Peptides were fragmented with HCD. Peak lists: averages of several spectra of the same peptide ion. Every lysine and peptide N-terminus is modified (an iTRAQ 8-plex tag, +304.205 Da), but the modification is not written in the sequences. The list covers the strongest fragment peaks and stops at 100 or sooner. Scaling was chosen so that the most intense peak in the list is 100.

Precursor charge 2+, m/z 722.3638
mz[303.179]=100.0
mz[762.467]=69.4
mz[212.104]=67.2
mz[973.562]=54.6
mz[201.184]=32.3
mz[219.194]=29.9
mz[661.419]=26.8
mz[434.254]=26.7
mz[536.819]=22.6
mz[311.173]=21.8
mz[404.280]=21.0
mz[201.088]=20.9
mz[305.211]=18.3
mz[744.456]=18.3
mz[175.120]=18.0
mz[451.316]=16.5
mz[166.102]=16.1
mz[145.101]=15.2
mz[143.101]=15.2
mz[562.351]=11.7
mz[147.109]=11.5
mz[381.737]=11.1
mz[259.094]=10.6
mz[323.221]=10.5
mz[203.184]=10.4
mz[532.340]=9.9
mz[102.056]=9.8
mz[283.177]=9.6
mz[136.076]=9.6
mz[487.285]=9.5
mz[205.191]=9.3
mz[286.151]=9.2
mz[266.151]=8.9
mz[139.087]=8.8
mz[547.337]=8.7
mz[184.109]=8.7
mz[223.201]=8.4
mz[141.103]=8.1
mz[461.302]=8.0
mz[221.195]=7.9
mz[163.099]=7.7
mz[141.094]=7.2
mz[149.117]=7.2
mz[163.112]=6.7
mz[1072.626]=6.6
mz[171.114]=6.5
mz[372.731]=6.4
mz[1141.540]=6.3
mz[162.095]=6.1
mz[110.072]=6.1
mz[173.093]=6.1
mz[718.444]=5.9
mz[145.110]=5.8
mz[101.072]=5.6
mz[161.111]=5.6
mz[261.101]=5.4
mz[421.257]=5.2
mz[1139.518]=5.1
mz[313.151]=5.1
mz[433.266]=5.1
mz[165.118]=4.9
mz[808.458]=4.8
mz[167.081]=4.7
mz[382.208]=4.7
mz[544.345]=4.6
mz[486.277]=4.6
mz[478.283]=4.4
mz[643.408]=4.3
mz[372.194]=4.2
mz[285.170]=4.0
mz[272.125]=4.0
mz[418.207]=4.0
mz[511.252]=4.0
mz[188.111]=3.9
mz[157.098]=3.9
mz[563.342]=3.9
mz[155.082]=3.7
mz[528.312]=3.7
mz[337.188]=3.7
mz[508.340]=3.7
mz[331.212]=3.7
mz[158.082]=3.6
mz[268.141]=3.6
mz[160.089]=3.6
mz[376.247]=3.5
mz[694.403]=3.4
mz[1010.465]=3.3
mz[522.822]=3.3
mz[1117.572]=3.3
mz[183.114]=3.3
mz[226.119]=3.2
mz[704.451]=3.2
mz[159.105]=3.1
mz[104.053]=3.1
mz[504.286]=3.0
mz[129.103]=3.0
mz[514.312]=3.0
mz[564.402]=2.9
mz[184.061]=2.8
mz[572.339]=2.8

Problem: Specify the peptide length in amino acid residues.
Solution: A total of 9 residues.

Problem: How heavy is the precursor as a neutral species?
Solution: Neutral mass = 2 × (m/z − 1.00728) = 1442.713 Da.

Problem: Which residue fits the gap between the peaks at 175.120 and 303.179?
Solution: For a gap of 128.059, the match is glutamine (Q), with residue mass 128.059.

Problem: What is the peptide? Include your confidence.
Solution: EIFNMSN(+0.98)QR (99%)

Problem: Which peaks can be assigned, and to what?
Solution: 101.072 (Imm-Q); 102.056 (Imm-E); 104.053 (Imm-M); 175.120 (y1); 285.170 (y2-H2O); 286.151 (y2-NH3); 303.179 (y2); 305.211 (tag ion); 418.207 (y3); 434.254 (b1); 547.337 (b2); 694.403 (b3); 808.458 (b4); 1010.465 (y8); 1141.540 (b7)